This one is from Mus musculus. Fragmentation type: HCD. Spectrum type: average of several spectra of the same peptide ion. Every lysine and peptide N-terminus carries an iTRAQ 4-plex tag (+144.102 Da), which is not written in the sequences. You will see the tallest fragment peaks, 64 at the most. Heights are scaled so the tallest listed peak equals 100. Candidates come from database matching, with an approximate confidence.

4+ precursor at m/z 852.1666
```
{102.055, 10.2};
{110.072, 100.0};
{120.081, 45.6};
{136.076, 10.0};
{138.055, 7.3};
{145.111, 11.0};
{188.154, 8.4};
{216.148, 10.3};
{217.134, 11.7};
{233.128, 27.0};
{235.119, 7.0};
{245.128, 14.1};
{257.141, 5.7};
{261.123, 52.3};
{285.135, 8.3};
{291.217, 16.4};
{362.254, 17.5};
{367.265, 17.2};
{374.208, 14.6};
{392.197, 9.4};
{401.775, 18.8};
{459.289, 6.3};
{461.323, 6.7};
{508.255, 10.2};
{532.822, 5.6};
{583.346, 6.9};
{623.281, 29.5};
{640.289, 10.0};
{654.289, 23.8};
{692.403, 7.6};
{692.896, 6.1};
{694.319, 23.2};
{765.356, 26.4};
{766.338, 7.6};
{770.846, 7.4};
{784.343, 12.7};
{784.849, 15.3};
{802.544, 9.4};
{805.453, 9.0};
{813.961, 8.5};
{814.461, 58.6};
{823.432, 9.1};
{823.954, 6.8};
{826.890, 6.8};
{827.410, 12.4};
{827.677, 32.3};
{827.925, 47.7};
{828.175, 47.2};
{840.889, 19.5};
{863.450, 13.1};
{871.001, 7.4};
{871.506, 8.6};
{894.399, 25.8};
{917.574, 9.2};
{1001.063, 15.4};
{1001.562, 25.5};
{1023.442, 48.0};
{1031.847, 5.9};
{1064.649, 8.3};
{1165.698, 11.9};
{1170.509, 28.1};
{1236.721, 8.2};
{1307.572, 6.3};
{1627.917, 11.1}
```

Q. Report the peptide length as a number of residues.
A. The peptide is 25 residues long.

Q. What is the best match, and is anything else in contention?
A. AYEDAAEEFHPYIPFFATFDS[+79.9663]KVAK (99%)

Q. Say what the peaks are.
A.
m/z 102.06: E immonium
m/z 110.07: H immonium
m/z 120.08: F immonium
m/z 136.08: Y immonium
m/z 145.11: cleaved tag
m/z 188.15: a1
m/z 216.15: b1
m/z 217.13: internal PF-CO
m/z 233.13: internal PY-CO
m/z 235.12: internal HP
m/z 245.13: internal PF
m/z 257.14: internal FH-CO
m/z 261.12: internal PY
m/z 285.14: internal FH
m/z 291.22: y1
m/z 362.25: y2
m/z 367.27: y4^2
m/z 374.21: internal PYI
m/z 392.20: internal PFF
m/z 401.78: y5-H3PO4^2
m/z 459.29: y6-H3PO4^2
m/z 461.32: y3
m/z 508.26: b3
m/z 532.82: y7-H3PO4^2
m/z 583.35: y8-H3PO4^2
m/z 623.28: b4
m/z 654.29: b10^2
m/z 692.40: y10-H3PO4^2
m/z 692.90: y10-H3PO4^2 13C
m/z 694.32: b5
m/z 765.36: b6
m/z 784.34: b12^2
m/z 784.85: b12^2 13C
m/z 802.54: y5-H3PO4
m/z 814.46: y12-H3PO4^2
m/z 827.68: parent-H3PO4^4
m/z 827.93: parent-H3PO4^4 13C
m/z 828.18: parent-H3PO4^4 13C2
m/z 840.89: b13^2
m/z 863.45: y12^2
m/z 871.00: y13-H3PO4^2
m/z 871.51: y13-H3PO4^2 13C
m/z 894.40: b7
m/z 917.57: y6-H3PO4
m/z 1001.06: y15-H3PO4^2
m/z 1001.56: y15-H3PO4^2 13C
m/z 1023.44: b8
m/z 1170.51: b9
m/z 1236.72: y9-H3PO4
m/z 1307.57: b10
m/z 1627.92: y12-H3PO4